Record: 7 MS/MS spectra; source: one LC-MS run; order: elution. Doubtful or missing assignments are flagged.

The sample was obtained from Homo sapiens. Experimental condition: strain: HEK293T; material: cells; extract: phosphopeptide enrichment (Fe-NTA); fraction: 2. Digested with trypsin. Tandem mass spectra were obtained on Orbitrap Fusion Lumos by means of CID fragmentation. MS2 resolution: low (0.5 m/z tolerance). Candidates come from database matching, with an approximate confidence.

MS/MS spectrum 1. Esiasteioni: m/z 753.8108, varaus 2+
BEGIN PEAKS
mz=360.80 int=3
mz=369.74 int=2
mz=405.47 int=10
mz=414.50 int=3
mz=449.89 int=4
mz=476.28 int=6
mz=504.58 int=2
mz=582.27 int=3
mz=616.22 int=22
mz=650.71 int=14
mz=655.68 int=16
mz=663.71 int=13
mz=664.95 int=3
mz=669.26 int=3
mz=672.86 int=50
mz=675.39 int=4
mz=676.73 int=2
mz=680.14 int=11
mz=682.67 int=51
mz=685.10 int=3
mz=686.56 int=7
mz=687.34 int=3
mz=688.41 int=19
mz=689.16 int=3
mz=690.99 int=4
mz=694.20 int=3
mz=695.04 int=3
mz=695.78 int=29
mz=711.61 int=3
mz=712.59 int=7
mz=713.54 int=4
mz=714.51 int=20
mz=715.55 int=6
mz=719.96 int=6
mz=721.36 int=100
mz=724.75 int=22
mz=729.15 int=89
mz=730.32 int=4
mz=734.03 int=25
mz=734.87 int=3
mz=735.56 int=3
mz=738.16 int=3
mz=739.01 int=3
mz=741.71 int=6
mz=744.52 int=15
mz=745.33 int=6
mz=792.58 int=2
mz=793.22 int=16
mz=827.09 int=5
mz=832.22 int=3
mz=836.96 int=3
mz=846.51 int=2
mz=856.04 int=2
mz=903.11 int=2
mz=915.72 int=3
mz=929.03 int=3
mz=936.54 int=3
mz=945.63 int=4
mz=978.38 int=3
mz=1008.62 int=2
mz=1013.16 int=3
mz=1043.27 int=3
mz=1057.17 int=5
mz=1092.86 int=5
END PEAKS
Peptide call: (+229.16)-MDM(+15.99)TS(+79.97)PEQSR
Estimated confidence: 80%
Peaks accounted for: {"b2": 476.28, "y5": 616.22, "b5-H3PO4": 793.22}

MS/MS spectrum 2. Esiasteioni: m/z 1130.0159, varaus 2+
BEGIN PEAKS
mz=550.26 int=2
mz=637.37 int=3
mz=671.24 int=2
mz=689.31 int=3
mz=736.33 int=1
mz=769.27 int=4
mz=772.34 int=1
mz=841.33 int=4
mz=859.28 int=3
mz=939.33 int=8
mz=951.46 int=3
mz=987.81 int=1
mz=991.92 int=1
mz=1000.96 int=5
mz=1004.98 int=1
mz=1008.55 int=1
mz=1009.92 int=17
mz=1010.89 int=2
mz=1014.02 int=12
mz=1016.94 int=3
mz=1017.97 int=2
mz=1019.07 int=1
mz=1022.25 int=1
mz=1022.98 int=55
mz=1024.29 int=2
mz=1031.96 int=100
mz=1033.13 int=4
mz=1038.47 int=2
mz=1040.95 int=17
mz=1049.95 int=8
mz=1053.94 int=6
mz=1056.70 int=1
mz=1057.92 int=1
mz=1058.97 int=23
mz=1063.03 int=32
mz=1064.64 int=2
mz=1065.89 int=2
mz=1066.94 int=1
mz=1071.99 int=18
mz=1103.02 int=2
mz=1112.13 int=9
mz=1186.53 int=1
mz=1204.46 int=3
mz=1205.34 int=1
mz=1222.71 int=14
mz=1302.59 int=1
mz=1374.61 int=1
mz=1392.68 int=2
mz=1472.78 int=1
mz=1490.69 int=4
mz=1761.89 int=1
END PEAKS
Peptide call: (+229.16)-TS(+79.97)RDTS(+79.97)PSSGSAVSSSK(+229.16)
Estimated confidence: 45%
Other contenders: (+229.16)-T(+79.97)SRDTS(+79.97)PSSGSAVSSSK(+229.16) 15%; (+229.16)-TS(+79.97)RDTSPS(+79.97)SGSAVSSSK(+229.16) 10%
Too few site-determining ions to place the modification firmly.
Peaks accounted for (top candidate): {"b4-H3PO4": 671.24, "b4": 769.27, "b5-H3PO4": 772.34, "b6-H3PO4": 939.33, "y8": 951.46, "y9": 1038.47, "b8-NH3": 1204.46, "b8-NH3+i": 1205.34, "y11": 1222.71, "y13-H3PO4": 1392.68, "y13": 1490.69}

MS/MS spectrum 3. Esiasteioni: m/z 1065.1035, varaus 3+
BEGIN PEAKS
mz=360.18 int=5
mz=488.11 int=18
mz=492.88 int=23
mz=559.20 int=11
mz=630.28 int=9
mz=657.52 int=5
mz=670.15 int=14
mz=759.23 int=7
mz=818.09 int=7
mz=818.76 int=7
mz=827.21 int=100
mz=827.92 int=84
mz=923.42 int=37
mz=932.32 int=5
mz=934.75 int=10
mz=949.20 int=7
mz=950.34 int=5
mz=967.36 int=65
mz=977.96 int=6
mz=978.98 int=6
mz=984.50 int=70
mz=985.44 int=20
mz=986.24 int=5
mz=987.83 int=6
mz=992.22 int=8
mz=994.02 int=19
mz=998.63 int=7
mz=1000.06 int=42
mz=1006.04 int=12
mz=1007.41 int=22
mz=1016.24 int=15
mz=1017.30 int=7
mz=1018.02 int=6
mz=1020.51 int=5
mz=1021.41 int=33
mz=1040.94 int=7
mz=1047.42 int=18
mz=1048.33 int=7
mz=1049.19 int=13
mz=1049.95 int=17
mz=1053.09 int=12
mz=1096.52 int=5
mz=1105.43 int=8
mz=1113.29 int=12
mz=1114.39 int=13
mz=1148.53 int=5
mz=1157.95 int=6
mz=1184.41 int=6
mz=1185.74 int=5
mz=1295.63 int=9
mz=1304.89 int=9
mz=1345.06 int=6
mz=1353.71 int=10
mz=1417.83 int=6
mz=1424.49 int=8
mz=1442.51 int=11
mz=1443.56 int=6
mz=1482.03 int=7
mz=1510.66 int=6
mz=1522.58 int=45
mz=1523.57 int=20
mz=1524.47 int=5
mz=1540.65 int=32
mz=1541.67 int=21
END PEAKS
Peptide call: (+42.01)-TTES(+79.97)GS(+79.97)DSESK(+229.16)PDQEAEPQEAAGAQGR
Estimated confidence: 25%
Other contenders: (+42.01)-T(+79.97)TESGS(+79.97)DSESK(+229.16)PDQEAEPQEAAGAQGR 10%; (+42.01)-TT(+79.97)ESGS(+79.97)DSESK(+229.16)PDQEAEPQEAAGAQGR 10%; (+42.01)-T(+79.97)TES(+79.97)GSDSESK(+229.16)PDQEAEPQEAAGAQGR 10%
Too few site-determining ions to place the modification firmly.
Peaks accounted for (top candidate): {"y3": 360.18, "y5": 488.11, "y10²⁺": 492.88, "y6": 559.20, "y7": 630.28, "y13²⁺": 657.52, "y8": 759.23, "y16²⁺": 827.21, "b8-H2O": 949.20, "b8-H2O+i": 950.34, "b8": 967.36, "y10": 984.50, "y10+i": 985.44, "b16-H3PO4²⁺": 992.22, "y17²⁺": 1006.04, "y18²⁺": 1049.95, "y19²⁺": 1114.39, "y20-H2O²⁺": 1148.53, "y12": 1184.41, "y13-H2O": 1295.63, "b22-H3PO4²⁺": 1304.89, "b22²⁺": 1353.71, "b24²⁺": 1417.83, "b11-H3PO4": 1442.51, "b11-H3PO4+i": 1443.56, "b11-H2O": 1522.58, "b11": 1540.65, "b11+i": 1541.67}

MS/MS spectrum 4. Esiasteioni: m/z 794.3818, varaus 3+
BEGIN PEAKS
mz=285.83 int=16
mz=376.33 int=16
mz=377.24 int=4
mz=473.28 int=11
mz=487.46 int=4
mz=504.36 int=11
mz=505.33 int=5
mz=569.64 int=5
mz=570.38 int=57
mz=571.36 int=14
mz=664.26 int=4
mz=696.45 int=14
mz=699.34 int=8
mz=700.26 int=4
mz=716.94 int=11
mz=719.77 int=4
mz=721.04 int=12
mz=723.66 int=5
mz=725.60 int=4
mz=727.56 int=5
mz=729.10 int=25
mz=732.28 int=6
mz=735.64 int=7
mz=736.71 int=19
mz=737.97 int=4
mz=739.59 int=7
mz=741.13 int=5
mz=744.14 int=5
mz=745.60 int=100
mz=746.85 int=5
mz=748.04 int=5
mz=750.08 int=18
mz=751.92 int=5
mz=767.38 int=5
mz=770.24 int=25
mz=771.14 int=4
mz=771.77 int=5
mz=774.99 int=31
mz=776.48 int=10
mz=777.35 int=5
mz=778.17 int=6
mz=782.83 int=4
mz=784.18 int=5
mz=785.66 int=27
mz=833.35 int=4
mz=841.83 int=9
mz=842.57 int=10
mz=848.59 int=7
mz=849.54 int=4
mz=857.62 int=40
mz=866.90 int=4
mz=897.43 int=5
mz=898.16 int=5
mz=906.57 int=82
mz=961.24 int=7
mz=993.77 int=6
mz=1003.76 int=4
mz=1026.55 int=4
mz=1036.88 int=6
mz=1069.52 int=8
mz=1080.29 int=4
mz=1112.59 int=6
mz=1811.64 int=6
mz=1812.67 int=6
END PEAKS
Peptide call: (+229.16)-AAQSNENLSDS(+79.97)QQEPPK(+229.16)
Estimated confidence: 55%
Other contenders: (+229.16)-AAQSNENLS(+79.97)DSQQEPPK(+229.16) 35%
Too few site-determining ions to place the modification firmly.
Peaks accounted for (top candidate): {"y3²⁺": 285.83, "y1": 376.33, "y1+i": 377.24, "y2": 473.28, "y3": 570.38, "y3+i": 571.36, "y4": 699.34, "y4+i": 700.26, "y11-H3PO4²⁺": 727.56, "b12-H3PO4²⁺": 729.10, "y11-H2O²⁺": 767.38, "y11²⁺": 776.48, "b13²⁺": 841.83, "b14-H3PO4²⁺": 857.62, "b14-H2O²⁺": 897.43, "b14²⁺": 906.57, "b14": 1811.64, "b14+i": 1812.67}

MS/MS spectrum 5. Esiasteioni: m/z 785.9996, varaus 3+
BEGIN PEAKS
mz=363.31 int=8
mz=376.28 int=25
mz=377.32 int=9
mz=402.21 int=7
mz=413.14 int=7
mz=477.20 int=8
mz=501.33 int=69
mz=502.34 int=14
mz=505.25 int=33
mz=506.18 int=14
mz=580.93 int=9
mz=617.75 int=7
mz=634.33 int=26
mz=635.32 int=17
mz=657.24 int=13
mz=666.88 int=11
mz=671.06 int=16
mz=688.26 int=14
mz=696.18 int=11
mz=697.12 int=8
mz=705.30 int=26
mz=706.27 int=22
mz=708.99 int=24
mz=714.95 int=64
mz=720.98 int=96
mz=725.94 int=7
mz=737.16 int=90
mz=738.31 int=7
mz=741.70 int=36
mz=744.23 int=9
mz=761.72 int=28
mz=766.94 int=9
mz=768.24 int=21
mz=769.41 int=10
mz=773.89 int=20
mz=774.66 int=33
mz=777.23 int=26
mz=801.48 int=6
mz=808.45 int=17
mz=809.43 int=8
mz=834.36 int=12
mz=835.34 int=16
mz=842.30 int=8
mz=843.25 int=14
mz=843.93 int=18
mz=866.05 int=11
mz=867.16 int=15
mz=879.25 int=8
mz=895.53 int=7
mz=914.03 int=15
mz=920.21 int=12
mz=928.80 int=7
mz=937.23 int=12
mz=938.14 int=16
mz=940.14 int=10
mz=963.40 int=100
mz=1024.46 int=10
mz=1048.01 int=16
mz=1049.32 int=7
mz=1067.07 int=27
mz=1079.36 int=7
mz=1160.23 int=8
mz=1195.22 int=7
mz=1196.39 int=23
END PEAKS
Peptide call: (+229.16)-TAVPPLSEGDGYS(+79.97)S(+79.97)ENTSR
Estimated confidence: 65%
Other contenders: (+229.16)-TAVPPLSEGDGY(+79.97)SS(+79.97)ENTSR 5%; (+229.16)-TAVPPLSEGDGYSS(+79.97)ENT(+79.97)SR 5%
Too few site-determining ions to place the modification firmly.
Peaks accounted for (top candidate): {"y3": 363.31, "b2": 402.21, "y4": 477.20, "b3": 501.33, "b3+i": 502.34, "y9²⁺": 580.93, "y11-H3PO4²⁺": 617.75, "y11²⁺": 666.88, "b12²⁺": 708.99, "y13-H3PO4²⁺": 725.94, "y13²⁺": 774.66, "b6": 808.45, "b6+i": 809.43, "y7-H3PO4": 842.30, "b7": 895.53, "y7": 940.14, "b8": 1024.46, "b17²⁺": 1048.01, "y9": 1160.23}

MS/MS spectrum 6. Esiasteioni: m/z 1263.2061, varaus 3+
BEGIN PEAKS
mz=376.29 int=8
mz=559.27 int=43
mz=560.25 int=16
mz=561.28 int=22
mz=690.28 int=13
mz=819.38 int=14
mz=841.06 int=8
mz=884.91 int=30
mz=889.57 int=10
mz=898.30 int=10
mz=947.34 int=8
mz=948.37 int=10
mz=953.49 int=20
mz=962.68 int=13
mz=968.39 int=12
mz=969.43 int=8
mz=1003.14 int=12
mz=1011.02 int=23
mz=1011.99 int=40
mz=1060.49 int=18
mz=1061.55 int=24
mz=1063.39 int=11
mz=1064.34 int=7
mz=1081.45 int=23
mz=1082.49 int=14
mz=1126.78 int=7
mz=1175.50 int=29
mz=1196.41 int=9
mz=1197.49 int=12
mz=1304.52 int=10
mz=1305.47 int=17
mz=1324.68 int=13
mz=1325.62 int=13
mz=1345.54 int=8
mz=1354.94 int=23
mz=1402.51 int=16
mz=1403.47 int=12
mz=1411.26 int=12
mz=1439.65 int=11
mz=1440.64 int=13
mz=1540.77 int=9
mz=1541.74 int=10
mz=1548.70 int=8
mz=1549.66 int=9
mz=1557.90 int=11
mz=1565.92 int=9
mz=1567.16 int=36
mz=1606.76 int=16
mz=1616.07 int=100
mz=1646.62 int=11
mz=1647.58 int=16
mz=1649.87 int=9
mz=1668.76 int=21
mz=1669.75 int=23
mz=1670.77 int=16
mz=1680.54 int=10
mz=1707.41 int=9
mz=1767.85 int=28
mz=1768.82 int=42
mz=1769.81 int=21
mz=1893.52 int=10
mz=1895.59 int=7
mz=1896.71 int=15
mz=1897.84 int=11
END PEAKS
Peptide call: (+229.16)-AEEPPSQLDQDTQVQDMDEGS(+79.97)DDEEEGQK(+229.16)
Estimated confidence: 99%
Peaks accounted for: {"y1": 376.29, "b3": 559.27, "b3+i": 560.25, "y3": 561.28, "y4": 690.28, "y5": 819.38, "b14²⁺": 884.91, "y13²⁺": 889.57, "y14²⁺": 947.34, "y6 or b15²⁺": 948.37, "b7": 968.39, "b7+i": 969.43, "y15²⁺": 1011.02, "y16²⁺": 1060.49, "y7": 1063.39, "y7+i": 1064.34, "b8": 1081.45, "b8+i": 1082.49, "y10-H3PO4": 1304.52, "b21²⁺": 1305.47, "b10": 1324.68, "b10+i": 1325.62, "y9": 1345.54, "y10": 1402.51, "y10+i": 1403.47, "b11": 1439.65, "b12 or b25-H2O²⁺": 1540.77, "y12-H3PO4": 1548.70, "b25²⁺": 1549.66, "y12": 1646.62, "b13": 1668.76, "b13+i": 1669.75, "b14": 1767.85}

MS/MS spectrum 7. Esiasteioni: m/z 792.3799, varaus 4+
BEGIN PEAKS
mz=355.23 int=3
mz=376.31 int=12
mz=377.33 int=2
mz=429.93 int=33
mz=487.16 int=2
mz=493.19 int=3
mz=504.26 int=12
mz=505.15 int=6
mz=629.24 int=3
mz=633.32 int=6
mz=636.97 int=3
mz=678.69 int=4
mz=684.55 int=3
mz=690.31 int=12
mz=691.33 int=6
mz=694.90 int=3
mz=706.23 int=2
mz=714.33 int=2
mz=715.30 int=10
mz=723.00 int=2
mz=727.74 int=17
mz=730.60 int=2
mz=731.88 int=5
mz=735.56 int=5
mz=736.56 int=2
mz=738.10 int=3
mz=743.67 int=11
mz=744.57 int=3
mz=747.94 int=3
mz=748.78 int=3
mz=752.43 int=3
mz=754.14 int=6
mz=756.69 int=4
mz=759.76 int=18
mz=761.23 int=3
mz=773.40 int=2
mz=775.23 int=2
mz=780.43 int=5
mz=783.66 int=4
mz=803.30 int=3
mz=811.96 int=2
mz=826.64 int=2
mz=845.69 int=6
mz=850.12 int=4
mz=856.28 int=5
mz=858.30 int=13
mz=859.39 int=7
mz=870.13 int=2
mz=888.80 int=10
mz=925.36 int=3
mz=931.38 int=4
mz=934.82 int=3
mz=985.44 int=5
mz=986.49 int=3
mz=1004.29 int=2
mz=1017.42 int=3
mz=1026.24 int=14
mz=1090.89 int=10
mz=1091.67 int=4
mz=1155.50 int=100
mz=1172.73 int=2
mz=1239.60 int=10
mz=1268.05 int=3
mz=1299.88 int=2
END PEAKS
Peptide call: (+229.16)-GQDVVQEWQETS(+79.97)PTREEPAGEQK(+229.16)
Estimated confidence: 80%
Other contenders: (+229.16)-GQDVVQEWQET(+79.97)SPTREEPAGEQK(+229.16) 10%
Too few site-determining ions to place the modification firmly.
Peaks accounted for (top candidate): {"y1": 376.31, "y1+i": 377.33, "y6²⁺": 429.93, "y2": 504.26, "b4": 629.24, "y3": 633.32, "y4": 690.31, "y4+i": 691.33, "b10²⁺": 715.30, "y6": 858.30, "y6+i": 859.39, "b13-H2O²⁺ or b13-NH3²⁺": 888.80, "b7": 985.44, "b7+i": 986.49, "b15²⁺": 1026.24, "b16²⁺": 1090.89, "b17²⁺": 1155.50}